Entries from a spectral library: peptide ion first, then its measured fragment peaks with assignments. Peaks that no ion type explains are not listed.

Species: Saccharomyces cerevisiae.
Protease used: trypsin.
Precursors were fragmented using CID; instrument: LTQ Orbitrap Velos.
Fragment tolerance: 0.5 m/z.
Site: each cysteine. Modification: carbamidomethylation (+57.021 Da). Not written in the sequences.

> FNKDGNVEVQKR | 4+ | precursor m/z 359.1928
120.03(16) <imm(F)>
262.03(3) <b2>
303.24(4) <y2>
330.27(12) <y5²⁺ or b6-NH3²⁺>
379.84(25) <y6²⁺>
391.65(22) <y10³⁺>
423.90(33) <y11-H2O³⁺ or y11-NH3³⁺>
429.75(100) <y11³⁺>
431.11(5) <y3>
436.89(5) <y7²⁺>
465.34(6) <y8²⁺>
522.92(11) <y9²⁺>
530.35(5) <y4>
Chance of being right: 99%

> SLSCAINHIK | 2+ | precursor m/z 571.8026
471.70(100) <y8²⁺>
511.43(46) <y4>
528.57(46) <y9²⁺>
624.41(41) <y5>
695.43(61) <y6>
696.46(26) <y6 13C>
855.52(31) <y7>
942.56(57) <y8>
943.56(28) <y8 13C>
996.51(25) <b9>
Chance of being right: 99%